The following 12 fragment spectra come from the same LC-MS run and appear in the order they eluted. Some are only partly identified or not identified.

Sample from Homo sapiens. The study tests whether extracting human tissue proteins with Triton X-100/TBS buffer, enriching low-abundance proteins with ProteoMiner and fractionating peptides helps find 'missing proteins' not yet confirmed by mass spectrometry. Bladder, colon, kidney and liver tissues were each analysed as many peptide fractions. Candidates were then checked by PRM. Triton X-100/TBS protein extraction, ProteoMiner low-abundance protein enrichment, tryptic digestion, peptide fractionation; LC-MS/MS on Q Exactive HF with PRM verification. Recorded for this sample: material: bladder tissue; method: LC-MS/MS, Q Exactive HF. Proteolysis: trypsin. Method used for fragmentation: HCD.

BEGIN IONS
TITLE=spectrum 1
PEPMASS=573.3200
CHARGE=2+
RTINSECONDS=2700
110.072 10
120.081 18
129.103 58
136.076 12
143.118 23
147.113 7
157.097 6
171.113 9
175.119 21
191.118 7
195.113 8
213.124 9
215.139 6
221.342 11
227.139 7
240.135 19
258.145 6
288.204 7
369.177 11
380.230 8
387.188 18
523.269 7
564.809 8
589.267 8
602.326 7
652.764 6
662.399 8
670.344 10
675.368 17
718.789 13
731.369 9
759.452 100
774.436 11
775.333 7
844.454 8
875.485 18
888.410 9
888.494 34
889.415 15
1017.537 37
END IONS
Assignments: y1 (175.12); y2 (288.20); y6 (662.40); y7 (759.45); y7²⁺ (380.23); y8 (888.49); y9 (1017.54); b2 (258.15); b3 (387.19); b2-H2O (240.14); b3-H2O (369.18); prec-NH3²⁺ (564.81); immonium F (120.08)
Candidate: KEEPGAFVIR, probability 99%

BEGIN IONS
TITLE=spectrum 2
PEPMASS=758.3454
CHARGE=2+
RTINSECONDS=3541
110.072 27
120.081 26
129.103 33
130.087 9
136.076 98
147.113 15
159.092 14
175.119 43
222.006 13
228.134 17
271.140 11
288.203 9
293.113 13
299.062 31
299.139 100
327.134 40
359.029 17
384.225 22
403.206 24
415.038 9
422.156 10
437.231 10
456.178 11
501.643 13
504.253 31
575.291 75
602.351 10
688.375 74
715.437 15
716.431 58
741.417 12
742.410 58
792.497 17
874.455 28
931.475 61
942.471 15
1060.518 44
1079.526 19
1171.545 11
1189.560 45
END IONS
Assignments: y1 (175.12); y4 (403.21); y5 (504.25); y6 (575.29); y7 (688.38); y8 (874.46); y9 (931.48); y10 (1060.52); y11 (1189.56); b2 (327.13); b3 (456.18); y11-H2O (1171.55); a2 (299.14); internal-YE (293.11); internal-YEE (422.16); immonium Y (136.08); immonium W (159.09)
Candidate: YYEEGWLATGNGR, probability 99%

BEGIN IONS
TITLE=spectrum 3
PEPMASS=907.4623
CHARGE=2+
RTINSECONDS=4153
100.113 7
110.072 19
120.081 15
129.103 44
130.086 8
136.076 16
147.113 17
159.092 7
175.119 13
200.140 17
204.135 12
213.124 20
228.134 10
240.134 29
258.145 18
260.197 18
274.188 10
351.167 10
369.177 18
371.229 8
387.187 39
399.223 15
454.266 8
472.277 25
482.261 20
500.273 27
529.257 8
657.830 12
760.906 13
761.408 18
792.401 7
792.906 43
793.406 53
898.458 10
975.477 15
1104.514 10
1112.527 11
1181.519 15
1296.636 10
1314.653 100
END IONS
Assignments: y1 (147.11); y2 (204.14); y5 (529.26); y9 (975.48); y10 (1104.51); y12 (1314.65); y12²⁺ (657.83); b2 (258.15); b3 (387.19); b4 (500.27); y1-H2O (129.10); y1-NH3 (130.09); y12-H2O (1296.64); b2-H2O (240.13); b3-H2O (369.18); b4-H2O (482.26); a4 (472.28); prec-H2O²⁺ (898.46); internal-KEI (371.23); immonium H (110.07); immonium F (120.08)
Candidate: EKEIPIEGLEFMGHGK, probability 99%

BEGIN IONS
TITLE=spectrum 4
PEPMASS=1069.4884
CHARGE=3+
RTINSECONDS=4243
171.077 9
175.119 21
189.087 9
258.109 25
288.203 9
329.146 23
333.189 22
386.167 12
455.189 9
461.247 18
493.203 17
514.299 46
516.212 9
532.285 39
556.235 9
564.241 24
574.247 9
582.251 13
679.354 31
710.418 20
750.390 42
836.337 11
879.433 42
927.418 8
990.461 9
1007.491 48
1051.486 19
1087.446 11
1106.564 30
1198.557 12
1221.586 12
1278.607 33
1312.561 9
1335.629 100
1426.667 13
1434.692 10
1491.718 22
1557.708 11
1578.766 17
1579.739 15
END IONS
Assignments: y1 (175.12); y3 (333.19); y4 (461.25); y5 (532.29); y6 (679.35); y7 (750.39); y8 (879.43); y9 (1007.49); y10 (1106.56); y11 (1221.59); y12 (1278.61); y13 (1335.63); y14 (1434.69); y15 (1491.72); y16 (1578.77); b2 (189.09); b10 (927.42); b11 (1087.45); b13 (1312.56); y9-NH3 (990.46); y21-NH3²⁺ (1051.49); b2-H2O (171.08); b3-H2O (258.11); b4-H2O (329.15); b5-H2O (386.17); b7-H2O (574.25)
Candidate: STSAGSTPTHC(+57.02)PQDSLSGVGGDVQEAFAQGTR at M+1, probability 90%

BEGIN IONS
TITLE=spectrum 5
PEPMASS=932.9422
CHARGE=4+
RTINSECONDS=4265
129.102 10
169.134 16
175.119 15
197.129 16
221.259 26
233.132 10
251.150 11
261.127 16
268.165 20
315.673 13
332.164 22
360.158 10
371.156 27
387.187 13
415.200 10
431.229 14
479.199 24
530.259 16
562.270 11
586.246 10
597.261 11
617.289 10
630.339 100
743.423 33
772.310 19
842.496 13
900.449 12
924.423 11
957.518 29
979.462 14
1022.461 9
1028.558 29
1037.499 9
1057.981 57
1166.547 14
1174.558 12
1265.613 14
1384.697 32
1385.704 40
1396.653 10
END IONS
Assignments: y1 (175.12); y6 (630.34); y6²⁺ (315.67); y7 (743.42); y8 (842.50); y9 (957.52); y10 (1028.56); b2 (251.15); b6 (597.26); b9 (979.46); b20²⁺ (1022.46); b21²⁺ (1057.98); b28³⁺ (924.42); internal-PV-CO (169.13); internal-PV (197.13); internal-PAV (268.17); internal-PSAD (371.16); internal-PSADSQ (586.25)
Candidate: LHSSGDWPVPQAHADTGETGAPSADSQADVIPAVMGR at M+1, probability 90%

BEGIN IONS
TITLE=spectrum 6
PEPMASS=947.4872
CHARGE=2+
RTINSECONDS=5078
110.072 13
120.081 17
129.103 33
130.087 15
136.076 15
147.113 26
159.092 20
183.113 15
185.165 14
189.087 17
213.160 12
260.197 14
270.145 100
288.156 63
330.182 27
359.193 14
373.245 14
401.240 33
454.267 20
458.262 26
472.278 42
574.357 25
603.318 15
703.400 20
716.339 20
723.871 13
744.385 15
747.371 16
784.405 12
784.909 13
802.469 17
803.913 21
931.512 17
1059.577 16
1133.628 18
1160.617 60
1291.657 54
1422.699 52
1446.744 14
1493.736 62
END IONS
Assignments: y1 (147.11); y2 (260.20); y5 (574.36); y6 (703.40); y7 (802.47); y8 (931.51); y9 (1059.58); y10 (1160.62); y11 (1291.66); y12 (1422.70); y13 (1493.74); y13²⁺ (747.37); y14²⁺ (803.91); b2 (189.09); b3 (288.16); b4 (401.24); b5 (472.28); b6 (603.32); y1-H2O (129.10); y1-NH3 (130.09); b3-H2O (270.15); b5-H2O (454.27); a4 (373.25); internal-VI-CO (185.17); internal-VI (213.16)
Candidate: STVIAMMTQEVEGEKIK, probability 99%

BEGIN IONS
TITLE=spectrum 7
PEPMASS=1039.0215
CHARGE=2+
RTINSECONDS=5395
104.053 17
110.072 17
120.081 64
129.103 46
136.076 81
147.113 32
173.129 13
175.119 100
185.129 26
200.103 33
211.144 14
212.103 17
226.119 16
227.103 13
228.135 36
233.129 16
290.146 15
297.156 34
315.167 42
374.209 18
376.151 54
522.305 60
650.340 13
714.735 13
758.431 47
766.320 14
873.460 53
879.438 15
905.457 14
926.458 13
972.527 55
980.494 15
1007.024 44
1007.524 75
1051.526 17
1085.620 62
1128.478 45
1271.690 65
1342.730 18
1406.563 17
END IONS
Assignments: y1 (175.12); y4 (522.31); y6 (758.43); y7 (873.46); y8 (972.53); y9 (1085.62); y10 (1271.69); y11 (1342.73); b2 (228.14); b3 (315.17); b3-H2O (297.16); prec-CH4SO²⁺ (1007.02); internal-AI (185.13); immonium M (104.05); immonium H (110.07); immonium Y (136.08); prec-CH4SO²⁺ 13C (1007.52)
Candidate: LNSLC(+57.02)M(+15.99)AWLVDHVYAIR, probability 99%

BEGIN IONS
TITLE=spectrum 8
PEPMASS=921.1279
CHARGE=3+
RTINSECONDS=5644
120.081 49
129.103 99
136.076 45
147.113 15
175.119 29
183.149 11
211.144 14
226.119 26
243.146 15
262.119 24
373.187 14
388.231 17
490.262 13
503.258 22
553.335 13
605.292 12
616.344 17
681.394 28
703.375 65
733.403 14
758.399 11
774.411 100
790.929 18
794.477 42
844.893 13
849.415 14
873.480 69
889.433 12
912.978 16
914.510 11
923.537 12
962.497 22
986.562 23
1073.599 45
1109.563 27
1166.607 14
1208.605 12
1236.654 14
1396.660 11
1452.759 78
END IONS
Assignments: y1 (175.12); y3 (388.23); y4 (503.26); y5 (616.34); y6 (703.38); y7 (774.41); y8 (873.48); y9 (986.56); y10 (1073.60); y11 (1236.65); b2 (211.14); b5 (553.34); b6 (681.39); b7 (794.48); b10 (1166.61); b12 (1396.66); a2 (183.15); immonium Y (136.08)
Candidate: PLLTQQIQDEDDQYSLVASLDNVR at M+1, probability 90%

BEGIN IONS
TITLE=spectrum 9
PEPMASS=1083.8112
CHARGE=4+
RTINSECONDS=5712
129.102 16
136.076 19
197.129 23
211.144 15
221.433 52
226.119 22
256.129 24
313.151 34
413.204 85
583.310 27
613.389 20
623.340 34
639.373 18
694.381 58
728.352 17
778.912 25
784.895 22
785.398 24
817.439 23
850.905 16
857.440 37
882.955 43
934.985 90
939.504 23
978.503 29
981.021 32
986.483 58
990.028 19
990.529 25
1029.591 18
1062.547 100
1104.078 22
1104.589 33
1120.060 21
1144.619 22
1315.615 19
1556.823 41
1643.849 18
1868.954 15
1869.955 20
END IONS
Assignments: y7 (817.44); y9 (1029.59); y10 (1144.62); y14 (1556.82); y14²⁺ (778.91); y15 (1643.85); y17 (1868.95); y17²⁺ (934.99); y18²⁺ (978.50); y20²⁺ (1062.55); y21²⁺ (1120.06); y1-H2O (129.10); internal-PAS (256.13); internal-SPQ (313.15); internal-SDPL (413.20); internal-PKEDL (583.31); internal-PVITID (639.37); immonium Y (136.08); y17 13C (1869.96)
Candidate: (+42.01)-IGSDPLAYEPKEDLPVITIDPASPQSPESVDLVNEELKGK, probability 60% or something unlisted, probability 40%

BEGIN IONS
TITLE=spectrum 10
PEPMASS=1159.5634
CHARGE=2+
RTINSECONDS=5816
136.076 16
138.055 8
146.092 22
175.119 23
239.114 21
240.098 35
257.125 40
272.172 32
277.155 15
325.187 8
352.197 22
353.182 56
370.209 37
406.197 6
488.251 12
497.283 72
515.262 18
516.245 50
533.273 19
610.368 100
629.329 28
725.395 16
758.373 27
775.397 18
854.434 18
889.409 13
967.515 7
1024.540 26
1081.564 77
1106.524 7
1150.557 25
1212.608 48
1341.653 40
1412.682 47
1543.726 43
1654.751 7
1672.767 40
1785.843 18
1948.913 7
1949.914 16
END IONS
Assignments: y1 (175.12); y2 (272.17); y4 (497.28); y5 (610.37); y6 (725.40); y7 (854.43); y8 (967.52); y9 (1024.54); y10 (1081.56); y11 (1212.61); y12 (1341.65); y13 (1412.68); y14 (1543.73); y15 (1672.77); y16 (1785.84); y17 (1948.91); b2 (257.13); b3 (370.21); b4 (533.27); b6 (775.40); b9 (1106.52); y15-H2O (1654.75); b2-H2O (239.11); b2-NH3 (240.10); b3-H2O (352.20); b3-NH3 (353.18); b4-H2O (515.26); b4-NH3 (516.25); b5-NH3 (629.33); b6-NH3 (758.37); b7-NH3 (889.41); prec-H2O²⁺ (1150.56); internal-IY (277.16); internal-YLE (406.20); immonium Y (136.08); y17 13C (1949.91)
Candidate: QQIYLEMAEMGGLEDLPQPR, probability 99%

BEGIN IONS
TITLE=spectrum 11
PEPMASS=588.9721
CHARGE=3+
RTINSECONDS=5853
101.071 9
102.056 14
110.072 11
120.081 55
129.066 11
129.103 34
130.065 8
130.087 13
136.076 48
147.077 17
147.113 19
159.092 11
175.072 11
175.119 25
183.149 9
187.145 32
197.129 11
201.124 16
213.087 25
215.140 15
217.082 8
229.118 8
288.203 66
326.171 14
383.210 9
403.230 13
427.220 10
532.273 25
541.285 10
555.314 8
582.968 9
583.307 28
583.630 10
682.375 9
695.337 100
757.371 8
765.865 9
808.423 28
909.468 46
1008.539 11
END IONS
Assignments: y1 (175.12); y2 (288.20); y3 (403.23); y4 (532.27); y5 (695.34); y6 (808.42); y7 (909.47); y8 (1008.54); b2 (175.07); b8 (757.37); a2 (147.08); prec-H2O³⁺ (582.97); internal-LT-CO (187.15); internal-LT-H2O (197.13); internal-VT (201.12); internal-PD (213.09); internal-LT (215.14); internal-DL (229.12); internal-PDL (326.17); internal-PDLT (427.22); internal-PDLTGV (583.31); immonium E (102.06); immonium Y (136.08)
Candidate: SSPDLTGVVTIYEDLR, probability 99%

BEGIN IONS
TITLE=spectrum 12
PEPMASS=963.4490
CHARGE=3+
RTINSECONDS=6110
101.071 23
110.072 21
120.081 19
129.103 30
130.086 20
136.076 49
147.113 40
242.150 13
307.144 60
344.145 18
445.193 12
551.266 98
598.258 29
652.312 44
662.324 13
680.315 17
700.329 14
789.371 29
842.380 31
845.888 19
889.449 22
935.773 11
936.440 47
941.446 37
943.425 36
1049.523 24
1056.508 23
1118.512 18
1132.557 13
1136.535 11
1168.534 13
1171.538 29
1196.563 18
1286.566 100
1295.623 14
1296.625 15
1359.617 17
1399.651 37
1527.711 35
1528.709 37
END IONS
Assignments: y1 (147.11); y2 (307.14); y4 (551.27); y5 (652.31); y6 (789.37); y7 (936.44); y8 (1049.52); y1-H2O (129.10); y1-NH3 (130.09); b6-H2O (598.26); b8-H2O (842.38); b9-H2O (943.43); b10-H2O (1056.51); b11-H2O (1171.54); b12-H2O (1286.57); b13-H2O (1399.65); b13-H2O²⁺ (700.33); b14-H2O (1527.71); b15-H2O²⁺ (845.89); internal-LQ (242.15); internal-LDD (344.15); internal-TLDD (445.19); immonium Q (101.07); immonium H (110.07); immonium F (120.08); immonium Y (136.08); b14-H2O 13C (1528.71)
Candidate: Q(+0.98)AGSDRPFTLDDLQYMIFHTPFC(+57.02)K, probability 85% or something unlisted, probability 15%